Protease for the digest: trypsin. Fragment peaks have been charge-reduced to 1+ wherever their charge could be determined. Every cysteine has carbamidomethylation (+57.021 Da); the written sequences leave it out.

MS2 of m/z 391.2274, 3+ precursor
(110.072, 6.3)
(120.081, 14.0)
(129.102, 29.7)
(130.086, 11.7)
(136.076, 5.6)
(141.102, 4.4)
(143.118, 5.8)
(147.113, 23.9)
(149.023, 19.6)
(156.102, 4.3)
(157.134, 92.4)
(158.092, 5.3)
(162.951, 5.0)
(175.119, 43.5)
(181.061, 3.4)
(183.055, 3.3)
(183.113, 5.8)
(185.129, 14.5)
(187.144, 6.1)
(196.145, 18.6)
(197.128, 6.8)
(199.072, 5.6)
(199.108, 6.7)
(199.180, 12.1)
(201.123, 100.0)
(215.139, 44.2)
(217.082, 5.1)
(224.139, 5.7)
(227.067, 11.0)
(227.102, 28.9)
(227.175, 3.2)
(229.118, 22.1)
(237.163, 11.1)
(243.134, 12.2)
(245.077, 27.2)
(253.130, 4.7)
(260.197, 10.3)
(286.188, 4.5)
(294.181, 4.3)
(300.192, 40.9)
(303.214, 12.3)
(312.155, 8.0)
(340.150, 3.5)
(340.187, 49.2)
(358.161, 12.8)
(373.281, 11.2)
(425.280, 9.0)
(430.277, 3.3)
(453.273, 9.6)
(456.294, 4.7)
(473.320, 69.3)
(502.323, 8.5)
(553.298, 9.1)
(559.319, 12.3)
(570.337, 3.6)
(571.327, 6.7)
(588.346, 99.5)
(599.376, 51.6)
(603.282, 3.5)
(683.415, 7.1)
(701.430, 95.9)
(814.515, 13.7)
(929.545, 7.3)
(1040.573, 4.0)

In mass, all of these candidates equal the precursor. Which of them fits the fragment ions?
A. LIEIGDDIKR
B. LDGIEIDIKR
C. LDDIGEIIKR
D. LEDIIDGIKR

The answer is LEDIIDGIKR, option D. The number of matched b and y ions is 3 for A, 3 for B, 3 for C and 10 for D.

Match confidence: 0.99
What each peak is: 175.119 is y1 +R, 303.214 is y2 +K, 473.320 is y4 +GI, 237.163 is y4++, 588.346 is y5 +D, 701.430 is y6 +I, 814.515 is y7 +I, 929.545 is y8 +D, 243.134 is b2 +LE, 358.161 is b3 +D, 158.092 is y1-NH3, 286.188 is y2-NH3, 456.294 is y4-NH3, 570.337 is y5-H2O, 683.415 is y6-H2O, 1040.573 is y9-H2O, 340.150 is b3-H2O, 215.139 is a2